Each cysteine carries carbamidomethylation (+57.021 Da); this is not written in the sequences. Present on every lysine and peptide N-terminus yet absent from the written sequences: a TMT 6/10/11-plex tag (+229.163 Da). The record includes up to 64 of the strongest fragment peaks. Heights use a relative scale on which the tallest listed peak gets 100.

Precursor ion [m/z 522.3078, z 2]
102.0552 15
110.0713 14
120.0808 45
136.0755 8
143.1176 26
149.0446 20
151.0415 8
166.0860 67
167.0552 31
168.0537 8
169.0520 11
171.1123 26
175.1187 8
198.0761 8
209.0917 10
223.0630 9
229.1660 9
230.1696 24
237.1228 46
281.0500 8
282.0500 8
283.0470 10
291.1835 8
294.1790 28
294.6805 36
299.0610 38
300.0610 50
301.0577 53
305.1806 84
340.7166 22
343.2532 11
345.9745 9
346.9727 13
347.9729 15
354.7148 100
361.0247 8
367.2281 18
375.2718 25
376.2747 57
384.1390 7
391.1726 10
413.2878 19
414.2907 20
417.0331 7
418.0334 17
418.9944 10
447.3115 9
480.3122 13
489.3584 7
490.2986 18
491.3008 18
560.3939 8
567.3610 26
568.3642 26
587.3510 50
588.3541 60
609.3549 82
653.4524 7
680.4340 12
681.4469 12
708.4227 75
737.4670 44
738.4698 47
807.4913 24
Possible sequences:
#1 HLEVVAF [99%]
Modified residues: only the fixed ones; Calculated monoisotopic mass: 1042.6014 Da; Precursor error: -0.4 ppm; Matched intensity: 32%; Backbone bonds with an ion: 6 of 6; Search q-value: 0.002; Species: Oceanidesulfovibrio marinus; Neutral mass: 1042.601 Da; Cleavage: one end was not made by the enzyme; Order not shown by the fragments: none
Peak assignments:
102.0552	imm. E
110.0713	imm. H
120.0808	imm. F
166.0860	y1
230.1696	intact tag
237.1228	y2
354.7148	b4++
367.2281	b1
480.3122	b2
609.3549	b3
708.4227	b4
807.4913	b5

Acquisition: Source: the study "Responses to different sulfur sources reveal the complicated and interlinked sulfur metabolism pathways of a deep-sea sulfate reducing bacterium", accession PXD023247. The sample analysed here came from Oceanidesulfovibrio marinus. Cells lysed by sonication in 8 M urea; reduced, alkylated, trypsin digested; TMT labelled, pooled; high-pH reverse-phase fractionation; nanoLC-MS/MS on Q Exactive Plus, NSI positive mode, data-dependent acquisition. The sample: run type: fraction series; strain: CS1; material: cells. The digesting enzyme was trypsin. Fragmentation was carried out by HCD, with Q Exactive Plus as the instrument.